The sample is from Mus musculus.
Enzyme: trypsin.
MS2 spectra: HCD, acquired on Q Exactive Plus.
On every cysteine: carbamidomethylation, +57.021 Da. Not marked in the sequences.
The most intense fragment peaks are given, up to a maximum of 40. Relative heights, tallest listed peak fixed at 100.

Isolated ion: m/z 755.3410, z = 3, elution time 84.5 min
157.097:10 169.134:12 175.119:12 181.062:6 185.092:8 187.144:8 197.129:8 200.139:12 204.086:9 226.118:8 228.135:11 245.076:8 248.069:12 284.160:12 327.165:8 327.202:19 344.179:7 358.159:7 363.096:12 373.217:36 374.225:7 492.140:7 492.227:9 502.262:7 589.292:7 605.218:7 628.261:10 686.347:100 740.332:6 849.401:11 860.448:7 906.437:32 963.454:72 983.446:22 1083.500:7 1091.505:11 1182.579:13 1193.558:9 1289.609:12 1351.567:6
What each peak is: {"157.097": "SP-CO internal", "169.134": "PV-CO internal", "175.119": "y1", "185.092": "SP internal", "197.129": "PV internal", "245.076": "DE internal", "248.069": "b2", "284.160": "SPV internal", "327.165": "PTQ internal", "358.159": "DEL internal", "363.096": "b3", "373.217": "y3", "492.140": "b4", "502.262": "y4", "589.292": "y5", "605.218": "b5", "686.347": "y6", "849.401": "y7", "906.437": "y8", "963.454": "y9", "1091.505": "y10", "1289.609": "y12"}
What it could be: {"SCDELSPVSPTQGGYPSEPTR": "99%"}
Modified residues: only the fixed ones
Elemental formula: C94H146N26O37S
Error: -2.3 ppm
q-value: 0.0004
Protein: Protein TANC2 (Tanc2, A2A690)
Protein's organism: Mus musculus
Observed mass: 2263.001 Da
Order not fixed by the main ion series: S1-C2, S6-S9, P10-T11, P19-T20